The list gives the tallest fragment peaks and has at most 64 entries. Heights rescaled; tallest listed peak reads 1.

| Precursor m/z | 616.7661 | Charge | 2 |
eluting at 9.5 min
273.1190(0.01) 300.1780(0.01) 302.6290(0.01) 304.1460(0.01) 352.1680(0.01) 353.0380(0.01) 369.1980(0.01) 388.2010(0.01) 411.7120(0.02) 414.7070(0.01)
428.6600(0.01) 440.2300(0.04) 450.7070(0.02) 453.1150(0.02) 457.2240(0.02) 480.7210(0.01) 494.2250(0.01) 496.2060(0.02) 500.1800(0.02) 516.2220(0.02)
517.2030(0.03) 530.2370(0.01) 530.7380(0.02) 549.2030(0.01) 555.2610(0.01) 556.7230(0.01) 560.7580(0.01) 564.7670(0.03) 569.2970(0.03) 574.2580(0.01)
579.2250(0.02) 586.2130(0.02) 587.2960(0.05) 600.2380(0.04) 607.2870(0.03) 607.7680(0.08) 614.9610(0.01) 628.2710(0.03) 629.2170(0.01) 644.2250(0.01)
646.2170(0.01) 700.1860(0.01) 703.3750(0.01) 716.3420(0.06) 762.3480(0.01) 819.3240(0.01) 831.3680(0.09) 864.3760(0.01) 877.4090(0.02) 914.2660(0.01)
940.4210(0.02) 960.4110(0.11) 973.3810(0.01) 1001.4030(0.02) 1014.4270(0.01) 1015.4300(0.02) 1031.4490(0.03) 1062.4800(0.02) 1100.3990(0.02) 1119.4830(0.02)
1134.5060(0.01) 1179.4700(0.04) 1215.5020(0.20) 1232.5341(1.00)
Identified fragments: 369.1980 is y_3, 440.2300 is y_4, 587.2960 is y_5, 716.3420 is y_6, 831.3680 is y_7, 960.4110 is y_8, 480.7210 is y_8^2, 1031.4490 is y_9, 516.2220 is y_9^2, 273.1190 is b_3, 646.2170 is b_6, 1001.4030 is b_9, 352.1680 is y_3-NH3, 1014.4270 is y_9-NH3, 629.2170 is b_6-NH3, 607.7680 is prec-H2O^2
Plausible peptides:
#1 SNAEDEFAHGR | very high
Modified residues: none
Chemical formula: C50H73N17O20
Intensity explained: 23%
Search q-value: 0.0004
From protein: Fatty acid synthase subunit alpha (PDIGIT_LOCUS13350, A0A9W4UQV6)
Residues: 1325-1335
Neutral mass: 1231.518 Da
Residues whose order the peaks leave open: S1-N2, G10-R11

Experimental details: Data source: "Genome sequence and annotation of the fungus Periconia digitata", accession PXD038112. Species of origin: Periconia digitata. The sample: strain: Y3 (CNCM I-4278); material: mycelium. Proteolytic enzyme: trypsin. Instrument = timsTOF Pro.